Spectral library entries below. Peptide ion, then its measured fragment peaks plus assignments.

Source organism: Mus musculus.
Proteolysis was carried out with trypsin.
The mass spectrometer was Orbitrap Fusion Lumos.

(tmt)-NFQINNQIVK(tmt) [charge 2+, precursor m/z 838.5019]
230.171=100 whole tag
619.341=74 b3
344.214=51 b1
376.277=50 y1
491.283=35 b2
475.345=34 y2
463.288=30 a2
591.346=22 a3
960.511=21 b6
732.426=21 b4
1088.569=19 b7
248.181=17
846.468=17 b5
588.429=16 y3
316.219=16 a1
508.309=12
944.573=12 y6
188.160=10
977.537=9
704.430=9 a4
830.531=9 y5
357.153=8 int(NNQ)
176.160=7
1071.543=6 b7-NH3
470.237=6 int(QINN)
1201.652=6 b8
173.150=6
716.488=6 y4
276.135=6 int(FQ)
186.153=5
1518.868=5
453.209=5
120.081=5 imm F
602.315=5 b3-NH3
175.157=5
1060.574=5 a7
243.109=5 int(NQ)
829.987=4 precursor-NH3(2+)
1184.626=4 b8-NH3
136.076=4
273.213=4
340.126=4
1521.873=4
1057.656=4 y7
699.461=4 y4-NH3
818.473=4 a5
932.516=4 a6
247.197=4
1504.853=4
229.094=4 int(NN)
1156.630=4
1043.549=3
1517.872=3
175.119=3
331.255=3
1502.834=3
943.485=3 b6-NH3
927.546=3 y6-NH3
485.329=3
229.167=3
955.539=3
480.760=3
574.321=3
436.184=3
Assignment confidence: confident

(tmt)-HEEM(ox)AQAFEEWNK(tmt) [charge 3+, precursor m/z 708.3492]
230.171=100 whole tag
386.679=91 b4(2+)
490.320=61 y2
376.277=60 y1
120.081=37 imm F
430.711=34
486.227=34 b6(2+)
625.316=34 b3
676.399=33 y3
313.161=29 b3(2+)
422.198=26 b5(2+)
159.092=24 imm W
367.230=22 b1
843.388=21 b5
805.442=18 y4
496.273=18 b2
354.680=16
779.390=15 b5-CH4SO
772.351=15 b4
609.309=15
807.465=14
454.228=14
907.449=13 b6-CH4SO
248.181=13
934.483=13 y5
473.293=11 y2-NH3
377.674=11 b4-H2O(2+)
277.119=10 int(FE)
398.712=10
971.446=10 b6
249.124=9 int(FE-CO)
521.746=9 b7(2+)
674.332=9
523.345=8
815.393=8 a5
191.118=7 int(AF-CO)
390.199=7
472.230=7
597.321=7 a3
978.488=7 b7-CH4SO
1081.552=7 y6
188.160=7
176.160=6
787.429=6 y4-H2O
757.369=6
339.235=6 a1
248.640=6 b2(2+)
1042.484=6 b7
331.219=5
659.409=5
751.394=5
200.103=5 int(AQ)
376.201=5
299.164=5
173.150=5
580.366=5
408.200=4
259.093=4 int(EE)
219.113=4 int(AF)
1259.645=4
175.157=4
313.244=4
241.082=4 int(EE-H2O)
490.250=4
Assignment confidence: confident

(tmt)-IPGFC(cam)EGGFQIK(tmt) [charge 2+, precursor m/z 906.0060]
230.170=100 whole tag
315.260=25 a1
343.255=20 b1
376.276=14 y1
120.081=7 imm F
248.181=7
155.082=6
489.360=6 y2
188.160=6
878.528=5 y6
176.160=5
186.153=4
617.418=4 y3
173.150=4
302.151=4 int(PGF)
1469.743=3 y11+i
1468.742=3 y11
229.186=3
821.508=3 y5
462.181=3 int(PGFC(cam))
1167.596=2 y8
133.043=2 imm C(cam)
591.222=2 int(PGFC(cam)E)
175.157=2
329.239=2
290.081=2
229.167=2
178.300=2
824.340=2
980.390=2
764.487=2 y4
165.102=2
177.103=2
600.392=2 y3-NH3
301.244=1
136.076=1
434.185=1
183.149=1
1309.747=1
390.178=1 int(GGFQ)
1007.572=1 y7
456.338=1
503.282=1
388.255=1
347.102=1 int(C(cam)EG)
416.249=1
371.172=1
159.092=1
563.229=1
869.359=1
276.135=1
497.330=1 b3
Assignment confidence: confident

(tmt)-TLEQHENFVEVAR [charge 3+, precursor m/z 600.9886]
573.345=100 b3
701.405=93 b4
834.449=37 y7
175.119=37 y1
444.303=35 b2
963.491=28 y8
331.219=26 b1
590.372=25
673.410=25 a4
230.171=24 whole tag
345.225=19 y3
720.405=18 y6
545.351=17 a3
474.268=17 y4
484.257=15 b6(2+)
419.736=14 b5(2+)
221.104=14
541.279=13 b7(2+)
249.099=11 int(HE-H2O)
158.093=11 y1-NH3
120.081=11 imm F
376.277=11
229.130=10 y2-NH3
397.225=10
229.119=9 int(VE)
405.738=9
262.119=9 int(NF)
361.188=9 int(NFV)
817.422=9 y7-NH3
946.475=8
246.157=8 y2
416.308=8 a2
615.314=7
490.231=7 int(ENFV)
244.093=6 int(EN)
267.109=6 int(HE)
303.224=6 a1
234.124=6 int(NF-CO)
376.188=6 int(FVE)
247.145=6 int(FV)
391.162=6 int(ENF)
411.223=6 b5-NH3(2+)
945.480=5 y8-H2O
239.115=5 int(HE-CO)
532.768=5 b7-NH3(2+)
328.199=5 y3-NH3
1100.550=5 y9
388.220=5
219.150=5 int(FV-CO)
201.124=4 int(VE-CO)
614.813=4 b8(2+)
470.260=4
683.394=4 b4-H2O
845.417=4
373.152=4 int(ENF-H2O)
176.160=4
974.464=4
838.464=3 b5
220.120=3
287.193=3
136.076=3
410.731=3 b5-H2O(2+)
426.292=3 b2-H2O
592.305=3
Assignment confidence: confident

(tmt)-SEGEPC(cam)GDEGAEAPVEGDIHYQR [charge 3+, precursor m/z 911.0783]
632.309=100 b4
604.314=31 a4
716.384=29 y5
1213.596=27 y10
430.139=26 int(PC(cam)GD)
169.134=21 int(PV-CO)
1061.440=17 b8
888.432=16 y7
503.266=16 b3
1017.475=14 y8
446.245=14 b2
889.392=11 b6
603.300=11 y4
466.241=11 y3
498.220=10 int(PVEGD)
811.393=10
175.119=10 y1
302.099=10 int(GDE)
230.170=9 whole tag
197.129=8 int(PV)
1116.544=8 y9
559.182=8 int(PC(cam)GDE)
1190.484=8 b9
1284.632=7 y11
861.397=7 a6
317.203=7 b1
946.414=7 b7
230.096=7 int(PC(cam)-CO)
258.091=7 int(PC(cam))
586.270=7 y4-NH3
1247.504=6 b10
187.072=6 int(EG)
333.086=6 int(C(cam)GD)
303.178=5 y2
258.108=5 int(EGA)
614.299=5 b4-H2O
616.204=5 int(PC(cam)GDEG)
748.363=4
245.077=4 int(DE)
201.087=4 int(AE)
301.130=4 int(HY)
173.056=4 int(GD)
302.154=4 y4(2+)
449.215=4 y3-NH3
418.250=4 a2
326.171=4 int(PVE)
251.150=4 int(IH)
729.362=4 b5
273.135=3 int(HY-CO)
284.088=3 int(GDE-H2O)
315.112=3 int(PC(cam)G)
414.214=3 int(IHY)
1414.678=3 y12+i
423.200=3 int(GDIH)
1196.571=3 y10-NH3
1319.548=3
432.188=3
1447.584=3 b12
831.410=3 y6
999.464=3 y8-H2O
1413.673=3 y12
699.358=3 y5-NH3
720.368=3
1043.432=3 b8-H2O
Assignment confidence: confident